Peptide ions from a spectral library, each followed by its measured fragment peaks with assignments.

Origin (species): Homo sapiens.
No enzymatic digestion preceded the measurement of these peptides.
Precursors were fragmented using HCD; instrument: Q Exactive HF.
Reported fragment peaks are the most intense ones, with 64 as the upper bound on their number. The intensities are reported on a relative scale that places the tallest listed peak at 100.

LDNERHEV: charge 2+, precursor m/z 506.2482
70.066 <9>
72.082 <18> immonium V
74.061 <2>
84.045 <5> immonium E-H2O
84.081 <11>
86.097 <100> immonium L/I
87.056 <5> immonium N
88.040 <2> immonium D
91.055 <2>
102.055 <21> immonium E
110.072 <20> immonium H
112.087 <2> immonium R-NH3
115.087 <2>
118.087 <5> y1
120.081 <9>
129.103 <12>
136.076 <5>
157.134 <2>
183.113 <17>
201.124 <17> a2
214.165 <2>
229.119 <38> b2
233.129 <2>
247.129 <2> y2
267.109 <3> int. HE
319.654 <2>
326.644 <2>
333.652 <5>
342.657 <5>
369.189 <16>
374.674 <2> b6-NH3^2
377.167 <2>
383.186 <16> b6^2
391.165 <4>
392.191 <19> y6^2
400.170 <4>
400.195 <2> int. NER
433.710 <11>
439.196 <2> b7-NH3^2
440.700 <2> y7-H2O^2
441.193 <2> y7-NH3^2
447.707 <18> b7^2
449.705 <14> y7^2
455.189 <2>
456.713 <17>
497.240 <6> precursor-H2O^2
515.222 <2> int. DNER
537.253 <3> int. NERH
540.290 <7> y4
580.284 <4>
580.618 <3>
580.954 <2>
628.306 <7> b5
652.279 <2>
669.333 <5> y5
684.310 <2>
737.370 <3> a6
765.365 <10> b6
781.324 <2>
783.375 <16> y6
881.380 <2> y7-NH3
898.402 <14> y7
909.372 <2>
912.418 <2>
Probability: 0.99

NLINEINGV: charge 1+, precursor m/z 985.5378
70.066 <9>
72.081 <7> immonium V
84.081 <10>
86.097 <63> immonium L/I
120.081 <7>
129.103 <8>
172.072 <4> int. NG
183.113 <4>
200.140 <46> a2
212.789 <4>
212.800 <30>
216.098 <5> int. NE-CO
226.082 <7> int. NE-H2O
228.135 <100> b2
244.093 <56> int. NE
271.140 <5> y3-H2O
272.125 <6>
289.151 <13> y3
296.197 <8>
302.174 <8>
312.156 <8>
313.224 <7> a3
323.208 <9>
324.192 <5>
329.183 <8>
339.167 <13> int. INE-H2O
340.151 <8>
341.219 <73> b3
342.178 <5>
357.177 <87> int. INE
358.136 <5>
367.162 <4>
384.223 <5> y4-H2O
385.209 <8> y4-NH3
402.236 <5> y4
409.280 <6>
410.240 <5>
425.240 <12>
438.234 <7> b4-NH3
442.267 <5>
452.250 <5>
453.237 <6>
454.193 <12>
455.261 <14> b4
470.262 <17> int. LINE
471.220 <30> int. NEIN
480.246 <6>
498.254 <6>
522.256 <6>
528.240 <4>
539.284 <12>
549.266 <7>
550.251 <9>
556.309 <8> a5
566.295 <5> b5-H2O
567.279 <29> b5-NH3
584.304 <66> b5
628.294 <4> y6-NH3
635.341 <6>
645.323 <6> y6
652.364 <7>
669.395 <4> a6
680.362 <7> b6-NH3
697.388 <6> b6
Probability: 0.99

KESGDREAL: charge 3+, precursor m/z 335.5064
70.066 <9>
72.082 <2>
74.061 <2>
84.045 <4> immonium E-H2O
84.081 <53> immonium K-NH3
86.053 <2>
86.097 <100> immonium L/I
88.040 <4> immonium D
101.108 <3> a1
102.056 <4> immonium E
104.071 <11>
110.072 <4>
112.087 <2> immonium R-NH3
115.087 <3>
119.050 <3>
122.082 <4>
127.087 <4>
129.103 <44>
132.102 <30> y1
136.076 <12>
147.044 <2>
154.087 <7>
155.082 <5>
155.118 <2>
157.134 <2>
171.113 <2>
172.097 <4>
197.129 <3>
205.065 <2>
205.642 <2>
209.104 <4>
213.124 <4>
230.150 <2> a2
240.135 <6> b2-H2O
241.119 <3> b2-NH3
244.130 <3>
253.084 <3>
258.145 <2> b2
286.152 <2>
309.677 <2>
328.653 <2> b6-NH3^2
329.194 <4>
337.167 <4> b6^2
379.177 <3>
387.691 <9>
392.683 <2> b7-H2O^2
393.175 <5> b7-NH3^2
401.689 <14> b7^2
405.691 <3>
414.204 <7>
414.697 <9>
423.210 <21>
428.202 <4> b8-H2O^2
428.695 <4> b8-NH3^2
437.207 <9> b8^2
442.278 <8>
517.237 <3>
545.233 <5>
588.274 <5>
616.270 <8>
646.282 <2>
674.273 <3>
717.317 <4>
745.312 <5>
Probability: 0.98

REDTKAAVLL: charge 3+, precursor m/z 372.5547
84.045 <3> immonium E-H2O
84.081 <10> immonium K-NH3
86.097 <100> immonium L/I
91.058 <43>
92.058 <5>
93.055 <3>
102.056 <3> immonium E
103.040 <9>
111.045 <3>
115.087 <2>
129.055 <8>
129.103 <6>
132.102 <54> y1
133.086 <3>
143.082 <4>
143.118 <6>
147.065 <15>
171.113 <3>
173.092 <3>
173.129 <2>
185.165 <2>
191.092 <3>
196.145 <2>
197.129 <5>
201.088 <2>
224.140 <4>
235.118 <4>
242.150 <4> int. AAV
245.186 <3> y2
268.979 <3>
269.979 <3>
279.144 <4>
285.010 <31>
286.010 <41>
287.007 <24>
300.062 <2>
303.021 <3>
304.021 <3>
305.017 <2>
337.149 <9>
342.178 <9> b6-H2O^2
351.182 <3> b6^2
355.070 <50>
355.234 <8> int. AAVL
356.071 <65>
357.068 <47>
375.078 <2>
378.206 <4>
386.699 <7> b7^2
393.729 <2>
399.231 <2>
401.179 <6> b3
413.725 <3>
420.731 <3>
422.238 <25>
429.246 <6>
434.749 <2>
436.235 <3> b8^2
470.267 <3>
478.781 <9>
519.253 <7>
630.321 <6> b5
701.356 <2> b6
772.397 <3> b7
Probability: 0.99

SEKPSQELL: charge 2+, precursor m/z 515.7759
72.082 <6>
84.045 <5> immonium E-H2O
84.081 <11> immonium K-NH3
86.052 <1>
86.097 <100> immonium L/I
86.141 <2>
87.056 <1>
101.071 <4> immonium Q
102.055 <12> immonium E
110.072 <3>
120.081 <2>
129.102 <32>
132.102 <29> y1
136.076 <10>
143.118 <2>
154.050 <1>
155.082 <1>
171.077 <2>
173.129 <3>
187.144 <3>
189.087 <12> a2
197.129 <1>
199.181 <1>
201.124 <1>
213.443 <1>
213.456 <3>
215.139 <3> int. EL-CO
216.099 <1> int. SQ
217.082 <10> b2
223.108 <2>
240.135 <1>
243.134 <2> int. EL
245.186 <11> y2
258.109 <2> int. QE
295.142 <2> int. PSQ-H2O
311.646 <2>
313.150 <4> int. PSQ
315.167 <1>
320.159 <1> b6-H2O^2
320.651 <1> b6-NH3^2
329.164 <3> b6^2
345.178 <2> b3
366.215 <1>
379.689 <3>
385.171 <3> b7-NH3^2
393.685 <4> b7^2
414.199 <1>
425.168 <1>
436.231 <2>
441.246 <1> int. KPSQ
442.194 <11> int. PSQE
456.211 <1>
487.235 <1>
553.266 <1>
555.279 <3> int. PSQEL
570.289 <9>
657.321 <6> b6
683.373 <4>
727.328 <1>
768.354 <3> b7-H2O
769.345 <2> b7-NH3
786.364 <19> b7
814.466 <3> y7
899.448 <2> b8
Probability: 0.95

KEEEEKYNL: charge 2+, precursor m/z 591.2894
84.045 <13> immonium E-H2O
84.082 <61> immonium K-NH3
86.097 <12> immonium L/I
101.072 <5>
101.108 <4> a1
102.056 <9> immonium E
110.072 <14>
120.081 <7>
129.103 <100>
136.076 <20> immonium Y
149.023 <4>
149.045 <3>
166.053 <3>
185.092 <3>
187.108 <4>
195.113 <5>
200.140 <4>
201.087 <4>
201.123 <5>
212.135 <6>
212.147 <4>
213.124 <6>
221.085 <8>
222.124 <4>
225.043 <9>
226.155 <8>
229.118 <9> y2-NH3
239.096 <9>
240.135 <19> b2-H2O
241.082 <4>
246.145 <9> y2
258.145 <6> b2
278.114 <5>
299.062 <3>
301.159 <4>
351.167 <4>
361.187 <7>
369.178 <5> b3-H2O
387.188 <3> b3
407.229 <4>
440.214 <4>
459.714 <4> b7-H2O^2
468.721 <4> b7^2
505.162 <4>
516.231 <3> b4
517.227 <4> b8-NH3^2
525.743 <6> b8^2
526.234 <11>
534.746 <15>
537.301 <4> y4
568.780 <5>
576.041 <12>
582.284 <3> precursor-H2O^2
582.778 <13> precursor-NH3^2
645.276 <8> b5
661.283 <3>
770.470 <3>
773.365 <5> b6
790.324 <4>
808.340 <4>
918.427 <5> b7-H2O
924.432 <8> y7
936.429 <4> b7
1053.476 <6> y8
Probability: 0.99